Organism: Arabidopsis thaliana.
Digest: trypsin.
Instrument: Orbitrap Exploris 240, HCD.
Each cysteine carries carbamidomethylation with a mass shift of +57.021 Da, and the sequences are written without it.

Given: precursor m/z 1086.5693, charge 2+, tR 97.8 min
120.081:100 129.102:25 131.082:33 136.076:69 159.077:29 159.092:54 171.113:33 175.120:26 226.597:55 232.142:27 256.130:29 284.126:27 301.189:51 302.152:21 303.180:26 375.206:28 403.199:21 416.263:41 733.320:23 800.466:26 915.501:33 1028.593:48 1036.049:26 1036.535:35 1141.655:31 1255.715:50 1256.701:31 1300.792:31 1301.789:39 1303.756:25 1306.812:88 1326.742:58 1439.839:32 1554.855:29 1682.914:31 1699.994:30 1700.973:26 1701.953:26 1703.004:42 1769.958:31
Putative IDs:
1) TPGFSGADLANLLN(deam)EAAILAGR: 99%
Modified residues: deamidation on N14
Molecular formula: C95H154N26O32
Calculated monoisotopic mass: 2171.1222 Da
Matched intensity: 52%
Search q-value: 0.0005
Observed mass: 2171.124 Da
Annotated peaks: imm F (120.081); y13 (1326.742); y12 (1255.715); y10 (1028.593); y4 (416.263); y9 (915.501); a2 (171.113); y14 (1439.839); y11 (1141.655); y18 (1769.958); y17 (1682.914); b3 (256.130); y15 (1554.855); a4 (375.206); y2 (232.142); y21++ (1036.049); y3 (303.180); y1 (175.120); y8 (800.466); b8 (733.320); int PGF (302.152); b4 (403.199)